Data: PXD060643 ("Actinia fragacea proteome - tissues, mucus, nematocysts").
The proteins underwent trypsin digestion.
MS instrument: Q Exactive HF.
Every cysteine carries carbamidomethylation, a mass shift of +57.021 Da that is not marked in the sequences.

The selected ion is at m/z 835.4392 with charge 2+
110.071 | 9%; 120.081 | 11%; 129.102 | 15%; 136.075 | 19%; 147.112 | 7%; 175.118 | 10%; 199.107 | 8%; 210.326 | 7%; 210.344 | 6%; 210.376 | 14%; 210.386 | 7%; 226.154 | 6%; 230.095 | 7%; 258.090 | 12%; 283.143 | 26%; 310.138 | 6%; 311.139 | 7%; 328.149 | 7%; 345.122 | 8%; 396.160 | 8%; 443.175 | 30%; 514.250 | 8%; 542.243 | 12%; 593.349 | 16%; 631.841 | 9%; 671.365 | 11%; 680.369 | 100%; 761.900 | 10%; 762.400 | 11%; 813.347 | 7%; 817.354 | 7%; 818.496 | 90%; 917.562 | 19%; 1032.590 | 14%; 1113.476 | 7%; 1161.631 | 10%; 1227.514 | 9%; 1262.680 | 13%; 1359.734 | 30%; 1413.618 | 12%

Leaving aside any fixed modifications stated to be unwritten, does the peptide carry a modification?
Modifications to report: none.

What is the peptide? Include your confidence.
FYPTEDVPKPLAHR [99%]

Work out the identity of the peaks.
110.071 is imm(H), 120.081 is imm(F), 136.075 is imm(Y), 175.118 is y1, 199.107 is int(PT), 226.154 is int(PK), 283.143 is a2, 310.138 is int(PTE-H2O), 311.139 is b2, 328.149 is int(PTE), 443.175 is int(PTED), 542.243 is int(PTEDV), 593.349 is y5, 631.841 is y11++, 671.365 is y12-H2O++, 680.369 is y12++, 761.900 is y13++, 762.400 is y13++ M+1, 818.496 is y7, 917.562 is y8, 1032.590 is y9, 1161.631 is y10, 1262.680 is y11, 1359.734 is y12

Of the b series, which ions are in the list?
b2.

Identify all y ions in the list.
y1, y5, y7, y8, y9, y10, y11, y12 and y13.